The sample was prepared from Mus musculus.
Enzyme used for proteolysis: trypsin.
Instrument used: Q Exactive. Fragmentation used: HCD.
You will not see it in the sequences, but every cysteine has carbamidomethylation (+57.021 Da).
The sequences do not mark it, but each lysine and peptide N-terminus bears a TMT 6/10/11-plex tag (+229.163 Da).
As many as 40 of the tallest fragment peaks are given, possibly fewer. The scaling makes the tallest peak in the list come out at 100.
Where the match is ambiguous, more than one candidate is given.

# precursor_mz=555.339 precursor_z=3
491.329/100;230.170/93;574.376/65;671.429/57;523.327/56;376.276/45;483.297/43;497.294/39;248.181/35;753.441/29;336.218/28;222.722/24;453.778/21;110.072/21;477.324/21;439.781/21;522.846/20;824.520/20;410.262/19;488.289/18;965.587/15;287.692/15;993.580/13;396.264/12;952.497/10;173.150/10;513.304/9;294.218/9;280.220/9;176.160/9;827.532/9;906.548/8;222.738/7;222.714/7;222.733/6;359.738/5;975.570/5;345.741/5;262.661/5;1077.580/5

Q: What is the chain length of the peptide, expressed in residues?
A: 9 residues in total.

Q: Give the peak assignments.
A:
| m/z | ion |
|---|---|
| 376.276 | y1 |
| 477.324 | y2 |
| 574.376 | y3 |
| 287.692 | y3 2+ |
| 671.429 | y4 |
| 336.218 | y4 2+ |
| 1077.580 | y8 |
| 294.218 | b1 2+ |
| 359.738 | b2 2+ |
| 410.262 | b3 2+ |
| 906.548 | b4 |
| 453.778 | b4 2+ |
| 993.580 | b5 |
| 497.294 | b5 2+ |
| 975.570 | b5-H2O |
| 488.289 | b5-H2O 2+ |
| 965.587 | a5 |
| 230.170 | cleaved tag |

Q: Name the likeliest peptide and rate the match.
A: KMTSSPPTK 99%

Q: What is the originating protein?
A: G-rich sequence factor 1 (Grsf1, Q8C5Q4), residues 339 to 347.

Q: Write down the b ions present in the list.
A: b1, b2, b3, b4 and b5.

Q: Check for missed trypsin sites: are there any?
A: missed=1; after K1.